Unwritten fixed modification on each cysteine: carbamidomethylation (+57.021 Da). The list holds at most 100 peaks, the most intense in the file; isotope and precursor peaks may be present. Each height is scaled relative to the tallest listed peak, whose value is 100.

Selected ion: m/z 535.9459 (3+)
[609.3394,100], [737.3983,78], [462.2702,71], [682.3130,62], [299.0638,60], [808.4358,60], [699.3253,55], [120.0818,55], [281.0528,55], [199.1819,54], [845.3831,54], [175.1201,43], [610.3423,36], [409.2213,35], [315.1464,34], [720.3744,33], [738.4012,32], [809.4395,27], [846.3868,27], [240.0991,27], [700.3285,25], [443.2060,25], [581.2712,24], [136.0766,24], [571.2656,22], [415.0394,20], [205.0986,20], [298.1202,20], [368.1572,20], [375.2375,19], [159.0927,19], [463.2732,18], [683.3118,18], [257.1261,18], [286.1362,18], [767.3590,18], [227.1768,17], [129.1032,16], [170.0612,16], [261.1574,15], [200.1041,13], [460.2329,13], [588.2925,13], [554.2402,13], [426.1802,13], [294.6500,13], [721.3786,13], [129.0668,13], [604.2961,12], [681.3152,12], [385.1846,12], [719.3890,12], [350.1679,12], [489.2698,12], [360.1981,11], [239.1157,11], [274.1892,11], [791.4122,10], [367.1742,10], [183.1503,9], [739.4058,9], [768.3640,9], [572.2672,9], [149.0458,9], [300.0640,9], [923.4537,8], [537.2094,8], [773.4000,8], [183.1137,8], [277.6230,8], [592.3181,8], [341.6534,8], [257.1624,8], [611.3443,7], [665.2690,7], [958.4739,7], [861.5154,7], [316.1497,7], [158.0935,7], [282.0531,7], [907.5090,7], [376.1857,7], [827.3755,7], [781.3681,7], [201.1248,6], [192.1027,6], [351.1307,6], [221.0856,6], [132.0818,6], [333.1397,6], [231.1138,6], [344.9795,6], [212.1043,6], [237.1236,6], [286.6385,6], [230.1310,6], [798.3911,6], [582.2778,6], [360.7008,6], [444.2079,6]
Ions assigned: y1+ = 175.1201, y2+ = 274.1892, y3+ = 375.2375, y4+ = 462.2702, y5+ = 609.3394, y6+ = 737.3983, y7+ = 808.4358, y8+ = 907.5090, b2+ = 315.1464, b3+ = 443.2060, b4+ = 571.2656, b5+ = 699.3253, b6+ = 798.3911, y1-NH3+ = 158.0935, y2-NH3+ = 257.1624, y5-NH3+ = 592.3181, y6-H2O+ = 719.3890, y6-NH3+ = 720.3744, y6-H2O++ = 360.1981, y7-NH3+ = 791.4122, b2-NH3+ = 298.1202, b3-NH3+ = 426.1802, b4-NH3+ = 554.2402, b5-H2O+ = 681.3152, b6-NH3+ = 781.3681, internal TV-H2O = 183.1137, internal AQ = 200.1041, internal TV = 201.1248, internal QQ = 257.1261, internal QQQ = 385.1846, imm. F = 120.0818, imm. W = 159.0927, b2+ 13C = 316.1497, y6-H2O++ 13C = 360.7008, b3+ 13C = 444.2079, y4+ 13C = 463.2732, b4+ 13C = 572.2672, y5+ 13C = 610.3423, y5+ 13C2 = 611.3443, b5+ 13C = 700.3285, y6-NH3+ 13C = 721.3786, y6+ 13C = 738.4012, y6+ 13C2 = 739.4058, y7+ 13C = 809.4395
Putative IDs: {"WQQQQVAQFSTVR": "almost certain, 99%"}
Mods: none; Monoisotopic mass: 1604.8059 Da; Matched intensity: 53%; Cleavages seen: 11 of 12; Source protein: Gem-associated protein 2 (GEMIN2, O14893); Protein positions: 102-114

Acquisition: Taxon: Homo sapiens. The spectra were recorded with HCD fragmentation.